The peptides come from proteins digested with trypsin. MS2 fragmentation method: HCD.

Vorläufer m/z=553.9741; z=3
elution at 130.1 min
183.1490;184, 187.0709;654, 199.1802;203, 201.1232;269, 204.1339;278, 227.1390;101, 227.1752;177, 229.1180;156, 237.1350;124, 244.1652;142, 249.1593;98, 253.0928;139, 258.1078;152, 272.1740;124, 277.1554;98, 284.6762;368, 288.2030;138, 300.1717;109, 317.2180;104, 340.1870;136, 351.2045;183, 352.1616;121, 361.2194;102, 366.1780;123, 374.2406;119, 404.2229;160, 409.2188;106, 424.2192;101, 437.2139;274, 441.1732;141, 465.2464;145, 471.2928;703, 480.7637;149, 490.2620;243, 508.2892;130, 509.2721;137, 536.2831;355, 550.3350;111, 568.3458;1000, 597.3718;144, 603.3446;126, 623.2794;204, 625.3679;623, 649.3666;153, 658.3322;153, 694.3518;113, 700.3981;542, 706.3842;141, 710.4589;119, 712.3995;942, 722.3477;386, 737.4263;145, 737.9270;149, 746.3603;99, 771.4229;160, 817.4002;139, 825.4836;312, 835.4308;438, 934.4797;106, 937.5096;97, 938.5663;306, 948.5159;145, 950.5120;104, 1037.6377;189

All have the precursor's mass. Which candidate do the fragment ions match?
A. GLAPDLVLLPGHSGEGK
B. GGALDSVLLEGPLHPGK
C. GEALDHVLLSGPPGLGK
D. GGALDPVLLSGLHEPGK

Choice C, GEALDHVLLSGPPGLGK.

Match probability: 0.99
Labelled peaks: 187.0709 b2 | 199.1802 int LL-CO | 201.1232 int LS | 204.1339 y2 | 227.1752 int LL | 237.1350 int HV | 253.0928 int DH | 258.1078 b3 | 284.6762 y6²⁺ | 317.2180 y3 | 352.1616 int DHV | 366.1780 int LDH | 374.2406 y4 | 409.2188 b8-H2O²⁺ | 437.2139 int ALDH | 465.2464 int LDHV | 471.2928 y5 | 509.2721 b10-H2O²⁺ | 568.3458 y6 | 623.2794 b6 | 625.3679 y7 | 694.3518 a7 | 712.3995 y8 | 722.3477 b7 | 737.4263 y15²⁺ | 737.9270 y15²⁺ iso1 | 825.4836 y9 | 835.4308 b8 | 938.5663 y10 | 948.5159 b9 | 1037.6377 y11
Probably co-isolated: DLAM(ox)QVAAAAPIEVSR (3+, m/z 553.29): 229.1180 b2 | 361.2194 y3 | 490.2620 y4 | 603.3446 y5 | 700.3981 y6